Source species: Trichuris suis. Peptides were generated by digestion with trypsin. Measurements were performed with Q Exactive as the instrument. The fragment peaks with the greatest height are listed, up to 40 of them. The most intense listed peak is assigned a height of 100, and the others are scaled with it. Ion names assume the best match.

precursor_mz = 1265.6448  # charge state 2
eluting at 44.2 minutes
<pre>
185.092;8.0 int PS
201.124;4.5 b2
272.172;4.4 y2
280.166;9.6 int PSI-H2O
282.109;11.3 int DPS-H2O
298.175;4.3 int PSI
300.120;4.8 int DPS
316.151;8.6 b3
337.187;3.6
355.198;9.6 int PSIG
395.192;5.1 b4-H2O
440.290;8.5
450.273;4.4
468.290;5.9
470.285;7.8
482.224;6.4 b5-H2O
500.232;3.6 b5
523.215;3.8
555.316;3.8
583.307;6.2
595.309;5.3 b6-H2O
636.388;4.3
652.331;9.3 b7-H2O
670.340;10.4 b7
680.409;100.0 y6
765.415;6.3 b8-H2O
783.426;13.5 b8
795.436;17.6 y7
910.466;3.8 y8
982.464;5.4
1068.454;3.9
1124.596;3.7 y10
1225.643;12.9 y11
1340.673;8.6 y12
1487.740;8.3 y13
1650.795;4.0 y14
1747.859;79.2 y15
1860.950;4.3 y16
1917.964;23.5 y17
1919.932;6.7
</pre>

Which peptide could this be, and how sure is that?
SIDPSIGLPYFDTTLDDPLPTPR - 99%

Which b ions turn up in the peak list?
b2, b3, b5, b7 and b8.

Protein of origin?
Tyrosinase copper-binding domain-containing protein (M513_03173, A0A085N949), residues 207 to 229.

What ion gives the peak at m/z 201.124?
The ion b2 gives the peak at m/z 201.124; it corresponds to the first 2 residues (SI), charge 1+.